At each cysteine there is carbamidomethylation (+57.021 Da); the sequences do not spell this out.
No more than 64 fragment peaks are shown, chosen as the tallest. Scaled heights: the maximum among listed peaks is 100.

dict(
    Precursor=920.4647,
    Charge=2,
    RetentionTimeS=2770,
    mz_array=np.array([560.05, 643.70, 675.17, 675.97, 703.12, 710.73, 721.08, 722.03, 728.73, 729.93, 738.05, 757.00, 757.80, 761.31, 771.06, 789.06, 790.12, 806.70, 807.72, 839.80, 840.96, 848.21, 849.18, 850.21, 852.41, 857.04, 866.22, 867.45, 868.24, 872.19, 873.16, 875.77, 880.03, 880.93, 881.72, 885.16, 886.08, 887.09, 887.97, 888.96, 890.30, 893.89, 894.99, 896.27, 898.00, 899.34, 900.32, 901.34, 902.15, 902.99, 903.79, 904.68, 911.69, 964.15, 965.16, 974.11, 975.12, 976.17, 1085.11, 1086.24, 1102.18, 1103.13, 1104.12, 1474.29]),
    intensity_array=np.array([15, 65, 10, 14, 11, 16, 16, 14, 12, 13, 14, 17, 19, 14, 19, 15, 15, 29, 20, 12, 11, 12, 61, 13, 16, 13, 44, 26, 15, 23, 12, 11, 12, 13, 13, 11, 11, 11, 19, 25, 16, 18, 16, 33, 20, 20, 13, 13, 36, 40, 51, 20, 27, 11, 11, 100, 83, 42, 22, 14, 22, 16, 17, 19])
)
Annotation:
560.05  y5
675.17  y6 +D
790.12  y7 +D
974.11  y9 +PS
1102.18  y10 +Q
728.73  y14++
806.70  y16++ +VG
738.05  b8
866.22  b9 +Q
721.08  b8-NH3
848.21  b9-H2O
849.18  b9-NH3
850.21  b9-NH3 iso1
1103.13  y10 iso1
Proposed peptides: {"LNVGGPSLQPSDDTGLNR": 0.90}
Elemental formula: C76H126N24O29 | Precursor mass error: +1.4 ppm | Matched intensity: 27% | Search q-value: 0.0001 | Observed mass: 1838.915 Da | Residues the ladder does not order: L1-N2, V3-G4, G5-L8, P10-S11, T14-R18

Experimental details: Untargeted LC-MS runs of samples labelled Opuntia (prickly pear cactus), in two groups coded E and EndoR that were acquired on different occasions. Digested with trypsin. Fragment ions were generated by CID. Fragments were measured at unit resolution, so match them within 0.5 m/z.